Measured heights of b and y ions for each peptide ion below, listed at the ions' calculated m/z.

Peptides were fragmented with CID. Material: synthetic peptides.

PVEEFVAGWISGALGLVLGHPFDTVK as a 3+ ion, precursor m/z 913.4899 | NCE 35
```text
326.171 [5] (b3),
347.229 [2] (y3),
422.222 [2] (y7^2),
455.214 [9] (b4),
462.256 [3] (y4),
507.274 [2] (y9^2),
556.809 [2] (y10^2),
602.282 [14] (b5),
609.324 [2] (y5),
613.351 [1] (y11^2),
641.861 [4] (y12^2),
698.403 [5] (y13^2),
701.350 [20] (b6),
706.377 [17] (y6),
733.922 [2] (y14^2),
762.433 [12] (y15^2),
772.388 [25] (b7),
805.949 [23] (y16^2),
829.409 [12] (b8),
843.436 [8] (y7),
862.491 [25] (y17^2),
900.457 [21] (y8),
955.530 [28] (y18^2),
984.041 [100] (y19^2),
1013.541 [15] (y9),
1015.488 [10] (b9),
1019.560 [92] (y20^2),
1065.573 [2] (b21^2),
1069.094 [48] (y21^2),
1112.610 [7] (y10),
1128.572 [9] (b10),
1139.107 [3] (b22^2),
1142.628 [35] (y22^2),
1196.620 [6] (b23^2),
1207.149 [27] (y23^2),
1215.604 [6] (b11),
1225.694 [3] (y11),
1247.144 [1] (b24^2),
1271.671 [51] (y24^2),
1272.626 [13] (b12),
1282.715 [6] (y12),
1296.678 [4] (b25^2),
1321.205 [5] (y25^2),
1343.663 [2] (b13),
1395.799 [3] (y13),
1456.747 [3] (b14),
1466.837 [1] (y14),
1513.769 [2] (b15),
1523.858 [1] (y15),
1610.890 [2] (y16),
1626.853 [1] (b16),
1725.921 [1] (b17),
1910.053 [1] (y18)
```

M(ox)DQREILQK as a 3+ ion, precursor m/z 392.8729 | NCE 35
```text
138.089 [1] (y2^2),
147.113 [8] (y1),
194.631 [3] (y3^2),
251.173 [3] (y4^2),
263.070 [16] (b2),
274.118 [3] (b4^2),
275.171 [6] (y2),
338.640 [14] (b5^2),
388.255 [7] (y3),
393.745 [1] (y6^2),
451.724 [4] (b7^2),
457.775 [100] (y7^2),
501.340 [8] (y4),
515.288 [23] (y8^2),
515.753 [19] (b8^2),
547.229 [3] (b4),
630.382 [3] (y5),
676.272 [6] (b5),
786.483 [1] (y6),
789.356 [3] (b6),
902.440 [1] (b7)
```

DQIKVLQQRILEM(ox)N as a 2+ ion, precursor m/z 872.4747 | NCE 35
```text
244.093 [1] (b2),
280.096 [4] (y2),
357.177 [15] (b3),
409.139 [5] (y3),
413.245 [3] (b7^2),
460.237 [1] (y7^2),
477.274 [1] (b8^2),
485.272 [6] (b4),
522.223 [6] (y4),
524.266 [3] (y8^2),
555.325 [7] (b9^2),
584.340 [30] (b5),
611.867 [10] (b10^2),
630.342 [6] (y10^2),
635.307 [9] (y5),
668.409 [20] (b11^2),
694.390 [26] (y11^2),
697.424 [17] (b6),
732.930 [36] (b12^2),
750.932 [24] (y12^2),
791.408 [38] (y6),
806.448 [100] (b13^2),
814.961 [89] (y13^2),
825.483 [15] (b7),
919.467 [23] (y7),
953.541 [10] (b8),
1047.525 [31] (y8),
1109.643 [19] (b9),
1160.609 [54] (y9),
1222.727 [20] (b10),
1259.678 [37] (y10),
1335.811 [26] (b11),
1387.773 [10] (y11),
1464.853 [9] (b12),
1500.857 [4] (y12),
1611.889 [1] (b13)
```

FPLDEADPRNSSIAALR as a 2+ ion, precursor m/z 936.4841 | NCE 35
```text
288.203 [1] (y2),
358.213 [1] (b3),
359.240 [1] (y3),
416.238 [1] (y8^2),
430.277 [1] (y4),
473.239 [2] (b4),
494.288 [1] (y9^2),
521.254 [1] (b9^2),
542.815 [74] (y10^2),
578.275 [1] (b10^2),
600.328 [1] (y11^2),
602.282 [2] (b5),
630.393 [2] (y6),
635.847 [2] (y12^2),
665.307 [1] (b12^2),
673.319 [2] (b6),
700.368 [11] (y13^2),
717.425 [3] (y7),
757.882 [7] (y14^2),
788.346 [67] (b7),
792.886 [2] (b15^2),
814.424 [5] (y15^2),
831.468 [6] (y8),
849.428 [3] (b16^2),
862.950 [3] (y16^2),
885.399 [2] (b8),
987.569 [1] (y9),
1041.500 [2] (b9),
1084.622 [100] (y10),
1155.543 [1] (b10),
1199.649 [1] (y11),
1242.575 [1] (b11),
1270.686 [1] (y12),
1329.607 [1] (b12),
1399.729 [1] (y13),
1442.691 [1] (b13),
1513.728 [1] (b14),
1514.756 [1] (y14),
1584.765 [1] (b15),
1627.840 [1] (y15),
1697.849 [2] (b16),
1724.893 [1] (y16)
```

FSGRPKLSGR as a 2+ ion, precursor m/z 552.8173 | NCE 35
```text
175.119 [7] (y1),
232.140 [2] (y2),
235.108 [4] (b2),
273.145 [1] (b5^2),
280.679 [1] (y5^2),
292.129 [1] (b3),
319.172 [5] (y3),
329.206 [2] (y6^2),
337.193 [1] (b6^2),
393.735 [1] (b7^2),
407.256 [3] (y7^2),
432.257 [8] (y4),
435.767 [8] (y8^2),
437.251 [3] (b8^2),
448.230 [44] (b4),
465.761 [2] (b9^2),
479.283 [5] (y9^2),
560.352 [1] (y5),
657.404 [100] (y6),
673.378 [6] (b6),
786.462 [6] (b7),
813.505 [1] (y7),
870.527 [1] (y8),
873.494 [2] (b8),
930.516 [19] (b9),
957.559 [1] (y9)
```

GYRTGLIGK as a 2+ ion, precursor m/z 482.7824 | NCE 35
```text
147.113 [5] (y1),
204.134 [38] (y2),
221.092 [1] (b2),
239.624 [1] (b4^2),
244.166 [1] (y5^2),
317.218 [16] (y3),
324.677 [1] (b6^2),
372.740 [2] (y7^2),
377.193 [9] (b3),
381.219 [1] (b7^2),
409.730 [1] (b8^2),
430.302 [2] (y4),
454.272 [2] (y8^2),
478.241 [1] (b4),
487.324 [1] (y5),
535.262 [2] (b5),
588.372 [11] (y6),
648.346 [42] (b6),
744.473 [5] (y7),
761.430 [100] (b7),
818.452 [42] (b8)
```

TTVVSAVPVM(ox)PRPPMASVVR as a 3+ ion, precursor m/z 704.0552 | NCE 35
```text
203.103 [1] (b2),
274.187 [1] (y2),
302.171 [2] (b3),
373.256 [1] (y3),
401.239 [7] (b4),
460.288 [2] (y4),
488.271 [5] (b5),
531.325 [2] (y5),
555.316 [4] (y10^2),
559.309 [12] (b6),
627.847 [3] (b12^2),
658.377 [22] (b7),
662.365 [4] (y6),
676.374 [9] (b13^2),
678.368 [7] (y12^2),
726.894 [100] (y13^2),
755.430 [2] (b8),
759.418 [1] (y7),
776.429 [51] (y14^2),
811.947 [19] (y15^2),
854.498 [2] (b9),
855.463 [71] (y16^2),
856.471 [4] (y8),
869.455 [1] (b17^2),
904.997 [39] (y17^2),
954.531 [15] (y18^2),
968.523 [1] (b19^2),
1012.572 [1] (y9),
1254.688 [1] (b12),
1351.740 [1] (b13)
```